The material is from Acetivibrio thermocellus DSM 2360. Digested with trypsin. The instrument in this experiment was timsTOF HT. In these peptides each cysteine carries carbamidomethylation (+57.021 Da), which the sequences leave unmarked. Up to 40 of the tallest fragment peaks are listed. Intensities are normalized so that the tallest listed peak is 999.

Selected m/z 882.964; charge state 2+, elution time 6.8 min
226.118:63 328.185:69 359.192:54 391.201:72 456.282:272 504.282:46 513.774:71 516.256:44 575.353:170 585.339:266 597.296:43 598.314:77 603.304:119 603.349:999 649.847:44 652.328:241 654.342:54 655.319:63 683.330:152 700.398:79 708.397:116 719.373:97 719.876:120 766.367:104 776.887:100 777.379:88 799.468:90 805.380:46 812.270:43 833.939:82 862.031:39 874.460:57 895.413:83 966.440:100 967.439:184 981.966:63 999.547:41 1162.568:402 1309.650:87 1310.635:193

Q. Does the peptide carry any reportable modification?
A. No.

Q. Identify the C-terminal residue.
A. K (lysine).

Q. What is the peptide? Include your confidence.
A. VIDKFPVAENPSSSFK
Probability: 0.99

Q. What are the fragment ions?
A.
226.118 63 unassigned
328.185 69 b3+
359.192 54 unassigned
391.201 72 unassigned
456.282 272 b4+
504.282 46 internal IDKF
513.774 71 unassigned
516.256 44 unassigned
575.353 170 a5+
585.339 266 b5-H2O+
597.296 43 unassigned
598.314 77 unassigned
603.304 119 unassigned
603.349 999 b5+
649.847 44 unassigned
652.328 241 y6+
654.342 54 unassigned
655.319 63 y12++
683.330 152 unassigned
700.398 79 b6+
708.397 116 unassigned
719.373 97 y13++
719.876 120 y13++ M+1
766.367 104 y7+
776.887 100 y14++
777.379 88 unassigned
799.468 90 b7+
805.380 46 unassigned
812.270 43 unassigned
833.939 82 unassigned
862.031 39 unassigned
874.460 57 p-NH3++
895.413 83 y8+
966.440 100 y9+
967.439 184 unassigned
981.966 63 unassigned
999.547 41 b9+
1162.568 402 y11+
1309.650 87 y12+
1310.635 193 unassigned

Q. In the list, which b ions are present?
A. b3, b4, b5, b6, b7 and b9.